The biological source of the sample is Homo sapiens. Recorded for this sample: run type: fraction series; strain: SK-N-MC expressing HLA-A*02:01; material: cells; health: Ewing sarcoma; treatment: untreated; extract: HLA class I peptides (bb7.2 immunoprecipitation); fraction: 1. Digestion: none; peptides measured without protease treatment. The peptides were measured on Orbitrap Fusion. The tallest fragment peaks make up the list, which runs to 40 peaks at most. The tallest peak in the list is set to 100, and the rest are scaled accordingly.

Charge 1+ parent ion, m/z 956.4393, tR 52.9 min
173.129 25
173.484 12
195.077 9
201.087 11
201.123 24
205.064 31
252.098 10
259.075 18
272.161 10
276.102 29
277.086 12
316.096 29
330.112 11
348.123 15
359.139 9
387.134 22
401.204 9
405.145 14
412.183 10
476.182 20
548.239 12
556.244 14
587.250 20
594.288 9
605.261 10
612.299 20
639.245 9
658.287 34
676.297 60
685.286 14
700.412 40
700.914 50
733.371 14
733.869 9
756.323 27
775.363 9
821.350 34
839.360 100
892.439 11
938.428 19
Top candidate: SIAEM[Oxidation]GAYV [firm]
Modifications: oxidation on M5
Calculated mass: 955.4321 Da
Backbone bonds with an ion: 7 of 8
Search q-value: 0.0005
Protein match: Eukaryotic translation initiation factor 2 subunit 1 (EIF2S1, P05198)
Location: 26-34
Protein's organism: Homo sapiens
Order not fixed by the main ion series: S1-I2
Peak annotations: 173.13 -> a2 | 201.09 -> int(AE) | 201.12 -> b2 | 205.06 -> int(M[Oxidation]G) | 259.08 -> int(EM[Oxidation]-H2O) | 272.16 -> b3 | 276.10 -> int(M[Oxidation]GA) | 277.09 -> int(EM[Oxidation]) | 330.11 -> int(AEM[Oxidation]-H2O) | 348.12 -> int(AEM[Oxidation]) | 401.20 -> b4 | 405.15 -> int(AEM[Oxidation]G) | 548.24 -> b5 | 556.24 -> y5 | 587.25 -> b6-H2O | 605.26 -> b6 | 612.30 -> b7-CH4SO | 658.29 -> b7-H2O | 676.30 -> b7 | 685.29 -> y6 | 756.32 -> y7 | 775.36 -> b8-CH4SO | 821.35 -> b8-H2O | 839.36 -> b8 | 892.44 -> p-CH4SO | 938.43 -> p-H2O